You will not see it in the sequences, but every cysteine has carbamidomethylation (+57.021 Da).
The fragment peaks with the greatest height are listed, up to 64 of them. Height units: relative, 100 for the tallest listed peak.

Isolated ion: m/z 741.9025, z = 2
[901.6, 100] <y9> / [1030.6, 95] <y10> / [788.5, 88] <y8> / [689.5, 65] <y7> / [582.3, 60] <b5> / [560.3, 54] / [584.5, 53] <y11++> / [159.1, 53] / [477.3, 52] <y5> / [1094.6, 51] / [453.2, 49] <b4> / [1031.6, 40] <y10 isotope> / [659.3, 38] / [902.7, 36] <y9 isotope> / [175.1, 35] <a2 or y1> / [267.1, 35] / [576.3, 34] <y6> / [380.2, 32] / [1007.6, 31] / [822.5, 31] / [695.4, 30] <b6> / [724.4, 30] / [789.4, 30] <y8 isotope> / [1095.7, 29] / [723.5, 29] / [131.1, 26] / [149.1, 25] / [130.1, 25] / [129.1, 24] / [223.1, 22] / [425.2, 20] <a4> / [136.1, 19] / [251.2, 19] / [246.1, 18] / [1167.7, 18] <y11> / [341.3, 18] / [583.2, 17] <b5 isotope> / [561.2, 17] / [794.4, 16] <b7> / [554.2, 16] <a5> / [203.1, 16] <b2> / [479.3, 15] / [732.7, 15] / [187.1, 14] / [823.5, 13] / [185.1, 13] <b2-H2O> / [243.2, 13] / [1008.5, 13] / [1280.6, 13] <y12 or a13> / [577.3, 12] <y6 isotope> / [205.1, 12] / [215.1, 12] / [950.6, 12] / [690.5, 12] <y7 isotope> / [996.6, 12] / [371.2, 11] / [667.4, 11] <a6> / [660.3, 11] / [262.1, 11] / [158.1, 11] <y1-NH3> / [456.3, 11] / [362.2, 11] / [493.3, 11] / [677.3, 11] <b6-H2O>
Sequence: SDIHEIVLVGGSTR
Confidence: 99%
Elemental formula: C63H107N19O22
Error: +4.5 ppm
Matched intensity: 54%
Protein's organism: Trypanosoma brucei
Residues whose order the peaks leave open: S1-D2, G10-R14

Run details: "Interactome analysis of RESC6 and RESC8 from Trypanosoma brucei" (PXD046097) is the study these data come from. The sample originates from Trypanosoma brucei. The sample: strain: procyclic form 29-13; material: mitochondrial extract; extract: streptavidin pulldown of biotinylated proteins; genotype: RESC8-TurboID, RESC14 RNAi. Protein digestion was performed with trypsin. Spectra were acquired by HCD fragmentation; the instrument was Orbitrap Fusion Lumos. MS2 resolution: low (0.5 m/z tolerance).